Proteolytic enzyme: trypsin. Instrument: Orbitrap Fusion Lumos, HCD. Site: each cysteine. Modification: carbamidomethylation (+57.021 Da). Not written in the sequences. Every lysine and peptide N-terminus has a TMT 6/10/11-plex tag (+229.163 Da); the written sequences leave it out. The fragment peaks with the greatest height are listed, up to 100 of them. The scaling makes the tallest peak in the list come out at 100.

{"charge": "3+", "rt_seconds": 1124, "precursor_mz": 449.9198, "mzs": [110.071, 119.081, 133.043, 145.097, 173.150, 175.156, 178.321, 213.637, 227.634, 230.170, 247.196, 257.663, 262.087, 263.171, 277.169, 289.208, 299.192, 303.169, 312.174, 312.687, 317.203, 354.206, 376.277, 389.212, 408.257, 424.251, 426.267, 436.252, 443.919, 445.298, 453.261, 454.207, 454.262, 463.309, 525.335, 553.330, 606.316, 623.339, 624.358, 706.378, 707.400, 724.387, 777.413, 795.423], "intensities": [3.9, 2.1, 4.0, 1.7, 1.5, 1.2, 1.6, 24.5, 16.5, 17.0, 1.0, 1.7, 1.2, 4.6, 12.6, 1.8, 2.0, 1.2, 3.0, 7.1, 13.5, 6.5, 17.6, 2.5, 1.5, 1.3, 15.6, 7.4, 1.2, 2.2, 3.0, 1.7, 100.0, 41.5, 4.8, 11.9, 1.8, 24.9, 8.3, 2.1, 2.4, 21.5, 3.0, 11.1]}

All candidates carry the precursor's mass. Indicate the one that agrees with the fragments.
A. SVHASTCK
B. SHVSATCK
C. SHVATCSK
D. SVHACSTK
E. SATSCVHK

Answer C: SHVATCSK. Series b and y, matched ions: 8 for A, 7 for B, 12 for C, 8 for D and 2 for E.

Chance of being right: 99%
Explained peaks:
110.071  imm. H
133.043  imm. C(cam)
227.634  b2++
230.170  tag ion
262.087  int(TC)
277.169  b3++
289.208  a1
303.169  y3-H2O++
312.174  y3++
312.687  b4++
317.203  b1
354.206  b5-H2O++
376.277  y1
389.212  y5-H2O++
426.267  a2
436.252  b2-H2O
443.919  precursor-H2O+++
445.298  y2-H2O
454.262  b2
463.309  y2
525.335  a3
553.330  b3
606.316  y3-NH3
623.339  y3
706.378  y4-H2O
707.400  b5-H2O
724.387  y4
777.413  y5-H2O
795.423  y5